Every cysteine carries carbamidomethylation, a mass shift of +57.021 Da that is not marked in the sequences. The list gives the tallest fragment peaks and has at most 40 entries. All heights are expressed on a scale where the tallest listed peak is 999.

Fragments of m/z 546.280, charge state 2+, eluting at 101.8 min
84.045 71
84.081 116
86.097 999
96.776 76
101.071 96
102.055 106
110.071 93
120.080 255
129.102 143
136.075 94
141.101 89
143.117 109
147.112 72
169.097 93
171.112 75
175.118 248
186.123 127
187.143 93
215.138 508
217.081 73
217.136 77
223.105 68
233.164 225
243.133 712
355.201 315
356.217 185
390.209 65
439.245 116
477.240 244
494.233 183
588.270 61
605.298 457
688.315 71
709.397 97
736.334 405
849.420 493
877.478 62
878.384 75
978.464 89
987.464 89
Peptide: LELMQSSQR
Probability correct: 0.99
Modified residues: none
Molecular formula: C44H78N14O16S
Theoretical neutral mass: 1090.5441 Da
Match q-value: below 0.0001
Measured neutral mass: 1090.545 Da
Order taken from the database: S7-Q8
Fragment ions:
84.045 71 imm(E-H2O)
84.081 116 unassigned
86.097 999 imm(L/I)
96.776 76 unassigned
101.071 96 imm(Q)
102.055 106 imm(E)
110.071 93 unassigned
120.080 255 unassigned
129.102 143 unassigned
136.075 94 unassigned
141.101 89 unassigned
143.117 109 unassigned
147.112 72 unassigned
169.097 93 unassigned
171.112 75 unassigned
175.118 248 y1
186.123 127 unassigned
187.143 93 unassigned
215.138 508 a2
217.081 73 unassigned
217.136 77 unassigned
223.105 68 unassigned
233.164 225 unassigned
243.133 712 b2
355.201 315 unassigned
356.217 185 b3
390.209 65 y3
439.245 116 unassigned
477.240 244 y4
494.233 183 unassigned
588.270 61 y5-NH3
605.298 457 y5
688.315 71 unassigned
709.397 97 unassigned
736.334 405 y6
849.420 493 y7
877.478 62 unassigned
878.384 75 unassigned
978.464 89 y8
987.464 89 unassigned

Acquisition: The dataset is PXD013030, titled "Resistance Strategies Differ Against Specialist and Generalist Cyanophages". Experimental condition: organism: Synechococcus; treatment: cyanophage infection. The protein sample was treated with trypsin for digestion. Spectra were acquired by HCD fragmentation; the instrument was Q Exactive.